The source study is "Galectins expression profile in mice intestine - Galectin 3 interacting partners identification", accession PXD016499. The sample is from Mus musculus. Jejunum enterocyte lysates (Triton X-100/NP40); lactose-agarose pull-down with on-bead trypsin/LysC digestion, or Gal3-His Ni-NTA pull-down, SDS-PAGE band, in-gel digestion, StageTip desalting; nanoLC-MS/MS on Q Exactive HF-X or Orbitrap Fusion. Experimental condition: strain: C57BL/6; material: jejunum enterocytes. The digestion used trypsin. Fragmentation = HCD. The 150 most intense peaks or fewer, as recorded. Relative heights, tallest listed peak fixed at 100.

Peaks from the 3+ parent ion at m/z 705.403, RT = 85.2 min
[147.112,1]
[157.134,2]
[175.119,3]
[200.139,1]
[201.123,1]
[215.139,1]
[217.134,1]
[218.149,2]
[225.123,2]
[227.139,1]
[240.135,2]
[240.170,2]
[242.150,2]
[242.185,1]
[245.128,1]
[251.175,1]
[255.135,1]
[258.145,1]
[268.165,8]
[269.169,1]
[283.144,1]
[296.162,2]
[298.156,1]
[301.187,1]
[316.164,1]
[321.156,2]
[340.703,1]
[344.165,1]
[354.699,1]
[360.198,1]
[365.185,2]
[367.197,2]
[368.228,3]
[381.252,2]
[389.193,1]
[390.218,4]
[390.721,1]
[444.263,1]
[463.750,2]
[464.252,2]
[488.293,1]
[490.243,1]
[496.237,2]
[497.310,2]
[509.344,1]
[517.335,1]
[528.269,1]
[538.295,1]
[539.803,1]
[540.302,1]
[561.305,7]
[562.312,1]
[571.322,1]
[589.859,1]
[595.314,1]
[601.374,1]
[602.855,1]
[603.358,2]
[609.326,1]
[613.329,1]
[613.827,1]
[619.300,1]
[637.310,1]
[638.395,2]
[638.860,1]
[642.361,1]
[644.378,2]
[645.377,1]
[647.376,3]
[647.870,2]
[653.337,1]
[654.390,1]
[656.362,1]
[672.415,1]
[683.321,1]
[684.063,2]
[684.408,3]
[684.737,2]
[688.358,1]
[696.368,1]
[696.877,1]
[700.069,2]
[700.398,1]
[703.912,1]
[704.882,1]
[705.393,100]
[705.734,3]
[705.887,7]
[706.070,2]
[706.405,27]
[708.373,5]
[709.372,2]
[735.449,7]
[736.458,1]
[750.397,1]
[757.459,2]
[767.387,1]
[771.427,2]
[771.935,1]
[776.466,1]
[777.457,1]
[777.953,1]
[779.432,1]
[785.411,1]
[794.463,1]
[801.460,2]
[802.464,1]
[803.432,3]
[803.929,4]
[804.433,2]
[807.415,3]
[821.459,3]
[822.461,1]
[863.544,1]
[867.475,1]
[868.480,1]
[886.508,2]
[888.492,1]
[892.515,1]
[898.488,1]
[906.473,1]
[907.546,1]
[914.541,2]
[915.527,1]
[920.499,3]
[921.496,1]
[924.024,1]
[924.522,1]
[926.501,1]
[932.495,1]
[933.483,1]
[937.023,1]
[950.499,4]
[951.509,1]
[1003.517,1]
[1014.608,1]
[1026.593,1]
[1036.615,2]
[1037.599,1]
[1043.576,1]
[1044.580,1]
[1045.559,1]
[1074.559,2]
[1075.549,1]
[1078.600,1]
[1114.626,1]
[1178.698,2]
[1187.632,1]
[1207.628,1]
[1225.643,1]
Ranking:
1. [+26.0157]-IQLKPTSIEKEIFPVM[+15.9949]AK (confidence 0.85)
2. other (confidence 0.15)
Calculated monoisotopic mass: 2113.1857 Da | Share of listed intensity explained: 25% | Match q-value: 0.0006 | Protein match: Mannose-1-phosphate guanylyltransferase catalytic subunit beta (Gmppb, Q8BTZ7) | Order not shown by the fragments: I1-Q2, P5-S7, P14-V15
Peak annotations:
147.112 y1
218.149 y2
365.185 y3
561.305 y5
708.373 y6
821.459 y7
950.499 y8
1078.600 y9
539.803 y9++
1207.628 y10
803.432 y14++
867.475 y15++
924.024 y16++
268.165 b2
381.252 b3
509.344 b4
794.463 b7
907.546 b8
1036.615 b9
647.376 b11++
777.457 b13++
200.139 y2-H2O
201.123 y2-NH3
301.187 y3-CH4SO
497.310 y5-CH4SO
644.378 y6-CH4SO
757.459 y7-CH4SO
932.495 y8-H2O
933.483 y8-NH3
595.314 y10-H2O++
771.427 y14-CH4SO++
776.466 b7-H2O
638.860 b11-NH3++
240.170 a2
344.165 internal PVM[+15.9949]
528.269 internal PTSIE
656.362 internal PTSIEK
269.169 b2 13C
540.302 y9++ 13C
562.312 y5 13C
645.377 y6-CH4SO 13C
709.372 y6 13C
771.935 y14-CH4SO++ 13C
777.953 b13++ 13C
803.929 y14++ 13C
804.433 y14++ 13C2
822.461 y7 13C
924.522 y16++ 13C
951.509 y8 13C